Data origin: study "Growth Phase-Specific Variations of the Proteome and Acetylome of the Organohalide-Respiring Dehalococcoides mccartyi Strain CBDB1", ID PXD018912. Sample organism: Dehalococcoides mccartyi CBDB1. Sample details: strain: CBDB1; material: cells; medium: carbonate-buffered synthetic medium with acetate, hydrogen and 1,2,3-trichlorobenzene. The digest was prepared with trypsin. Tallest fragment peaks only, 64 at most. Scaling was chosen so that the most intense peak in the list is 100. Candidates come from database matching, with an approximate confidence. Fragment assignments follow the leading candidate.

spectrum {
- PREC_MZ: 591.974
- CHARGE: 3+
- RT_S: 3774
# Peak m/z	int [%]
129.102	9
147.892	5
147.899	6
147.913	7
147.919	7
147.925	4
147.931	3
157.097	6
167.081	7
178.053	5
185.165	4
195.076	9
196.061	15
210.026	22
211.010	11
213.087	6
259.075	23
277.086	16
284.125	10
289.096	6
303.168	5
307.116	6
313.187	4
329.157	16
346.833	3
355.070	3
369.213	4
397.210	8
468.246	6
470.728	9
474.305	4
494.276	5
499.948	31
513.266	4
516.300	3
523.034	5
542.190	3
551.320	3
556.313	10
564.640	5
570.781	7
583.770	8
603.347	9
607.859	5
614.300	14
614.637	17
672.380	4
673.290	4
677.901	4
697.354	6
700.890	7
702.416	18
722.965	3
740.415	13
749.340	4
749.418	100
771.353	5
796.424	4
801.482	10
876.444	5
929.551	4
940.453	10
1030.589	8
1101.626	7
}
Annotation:
y5: 474.305
y6 +E: 603.347
y7 +V: 702.416
y8 +V: 801.482
y9 +Q: 929.551
y10 +T: 1030.589
y11 +A: 1101.626
y11++: 551.320
y12++ +L: 607.859
y13++ +E: 672.380
y14++ +G: 700.890
y15++ +P: 749.418
y15+++: 499.948
b2 +EM[Oxidation]: 277.086
b6: 673.290
y1-H2O: 129.102
y15-H2O++: 740.415
b2-CH4SO: 213.087
b2-H2O: 259.075
b5-H2O: 542.190
int(PGE): 284.125
int(PGEL): 397.210
int(PGELA): 468.246
Candidates:
* EM[Oxidation]PGELATQVVEAAGKK	near certain, 99%
Modifications: oxidation on M2; Monoisotopic mass: 1772.8979 Da; Explained intensity: 52%; Cleavages seen: 11 of 16; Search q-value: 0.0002; Protein: Elongation factor G (fusA, Q3ZZM6); Location: 677-693; Measured neutral mass: 1772.900 Da; Order not shown by the fragments: E1-M2, A13-K17